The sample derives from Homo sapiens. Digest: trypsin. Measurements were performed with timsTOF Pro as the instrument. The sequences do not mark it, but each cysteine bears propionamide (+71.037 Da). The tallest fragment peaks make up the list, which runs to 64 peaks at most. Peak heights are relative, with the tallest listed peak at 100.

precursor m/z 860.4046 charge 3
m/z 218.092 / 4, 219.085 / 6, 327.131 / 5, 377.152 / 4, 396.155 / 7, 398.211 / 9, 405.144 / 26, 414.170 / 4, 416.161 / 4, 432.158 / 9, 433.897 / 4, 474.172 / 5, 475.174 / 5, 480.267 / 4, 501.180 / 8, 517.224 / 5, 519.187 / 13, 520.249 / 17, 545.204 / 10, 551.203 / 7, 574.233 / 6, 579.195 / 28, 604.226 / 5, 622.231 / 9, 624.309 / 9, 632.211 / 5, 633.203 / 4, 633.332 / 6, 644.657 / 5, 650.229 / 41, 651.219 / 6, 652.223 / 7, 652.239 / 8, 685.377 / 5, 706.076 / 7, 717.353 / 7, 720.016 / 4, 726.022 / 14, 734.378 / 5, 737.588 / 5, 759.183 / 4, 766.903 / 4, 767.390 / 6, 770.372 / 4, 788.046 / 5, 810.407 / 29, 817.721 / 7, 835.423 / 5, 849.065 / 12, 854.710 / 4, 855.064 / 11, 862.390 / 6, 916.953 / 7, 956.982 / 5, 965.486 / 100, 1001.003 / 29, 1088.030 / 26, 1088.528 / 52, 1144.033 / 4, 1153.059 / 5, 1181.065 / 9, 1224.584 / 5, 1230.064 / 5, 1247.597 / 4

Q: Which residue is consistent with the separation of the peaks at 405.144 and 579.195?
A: The two peaks differ by 174.051; this matches cysteine (C) with propionamide, residue mass 174.046.

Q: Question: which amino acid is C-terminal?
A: Residue: arginine (R).

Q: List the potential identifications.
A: MSGECAPNVSVSVSTSHTTISGGGSR [confident, 99%]

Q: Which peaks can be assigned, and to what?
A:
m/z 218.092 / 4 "?", 219.085 / 6 "?", 327.131 / 5 "?", 377.152 / 4 "a4", 396.155 / 7 "?", 398.211 / 9 "?", 405.144 / 26 "b4", 414.170 / 4 "?", 416.161 / 4 "?", 432.158 / 9 "GECA internal", 433.897 / 4 "?", 474.172 / 5 "?", 475.174 / 5 "?", 480.267 / 4 "?", 501.180 / 8 "?", 517.224 / 5 "?", 519.187 / 13 "?", 520.249 / 17 "y6", 545.204 / 10 "?", 551.203 / 7 "?", 574.233 / 6 "?", 579.195 / 28 "b5", 604.226 / 5 "?", 622.231 / 9 "a6", 624.309 / 9 "y13^2", 632.211 / 5 "b6-18", 633.203 / 4 "?", 633.332 / 6 "y7", 644.657 / 5 "?", 650.229 / 41 "b6", 651.219 / 6 "?", 652.223 / 7 "?", 652.239 / 8 "?", 685.377 / 5 "?", 706.076 / 7 "?", 717.353 / 7 "y15^2", 720.016 / 4 "?", 726.022 / 14 "?", 734.378 / 5 "y8", 737.588 / 5 "?", 759.183 / 4 "?", 766.903 / 4 "?", 767.390 / 6 "?", 770.372 / 4 "?", 788.046 / 5 "?", 810.407 / 29 "y17^2", 817.721 / 7 "?", 835.423 / 5 "y9", 849.065 / 12 "?", 854.710 / 4 "?", 855.064 / 11 "?", 862.390 / 6 "?", 916.953 / 7 "y19^2", 956.982 / 5 "y20-17^2", 965.486 / 100 "y20^2", 1001.003 / 29 "y21^2", 1088.030 / 26 "y22^2", 1088.528 / 52 "y22^2 isotope", 1144.033 / 4 "y23-17^2", 1153.059 / 5 "?", 1181.065 / 9 "y24^2", 1224.584 / 5 "y25^2", 1230.064 / 5 "?", 1247.597 / 4 "y13"

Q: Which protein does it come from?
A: Keratin, type II cytoskeletal 1 (KRT1, P04264), residues 493 to 518.